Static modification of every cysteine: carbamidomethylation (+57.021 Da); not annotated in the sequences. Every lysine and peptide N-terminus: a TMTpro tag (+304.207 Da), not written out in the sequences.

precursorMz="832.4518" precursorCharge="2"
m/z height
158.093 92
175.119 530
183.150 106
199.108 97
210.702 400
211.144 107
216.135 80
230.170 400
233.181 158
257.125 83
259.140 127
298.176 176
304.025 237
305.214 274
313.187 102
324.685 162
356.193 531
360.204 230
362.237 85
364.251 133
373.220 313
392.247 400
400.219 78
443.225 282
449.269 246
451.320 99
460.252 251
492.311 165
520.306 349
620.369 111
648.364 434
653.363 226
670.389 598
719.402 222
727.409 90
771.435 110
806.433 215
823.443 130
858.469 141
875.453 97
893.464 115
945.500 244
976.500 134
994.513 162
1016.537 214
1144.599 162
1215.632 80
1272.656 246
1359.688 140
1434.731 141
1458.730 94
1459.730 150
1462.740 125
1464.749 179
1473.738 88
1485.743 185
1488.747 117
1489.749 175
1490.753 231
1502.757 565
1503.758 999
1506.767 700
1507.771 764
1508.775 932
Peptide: SGAQASSTPLSPTR (confident)
PTMs: only the fixed ones; Elemental formula: C63[13C]7H119N19[15N]2O25; Calculated mass: 1662.8862 Da; Backbone bonds with an ion: 11 of 13; Taxon: Rattus norvegicus
Fragment matches: 670.389: y6 | 356.193: y3-NH3 | 175.119: y1 | 648.364: b4 | 392.247: b1 | 520.306: b3 | 373.220: y3 | 443.225: y4-NH3 | 305.214: intact tag | 460.252: y4 | 449.269: b2 | 1272.656: y13 | 945.500: y9 | 653.363: y6-NH3 | 719.402: b5 | 806.433: b6 | 1016.537: y10 | 298.176: internal-PLS | 492.311: a3 | 994.513: b8 | 1144.599: y11 | 858.469: y8 | 976.500: b8-H2O | 364.251: a1 | 823.443: prec-H2O 2+ | 259.140: y2-NH3 | 893.464: b7 | 620.369: a4 | 771.435: y7 | 211.144: internal-PL | 183.150: internal-PL-CO | 199.108: internal-TP | 875.453: b7-H2O | 158.093: y1-NH3 | 257.125: internal-GAQ | 1215.632: y12

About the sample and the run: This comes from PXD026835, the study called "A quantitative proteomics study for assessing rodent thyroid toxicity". Species: Rattus norvegicus. Sample conditions: strain: Wistar (RjHan:WI), male; material: liver; fraction: 1. Digestion: trypsin. Fragmentation was carried out by HCD, with Q Exactive HF as the instrument.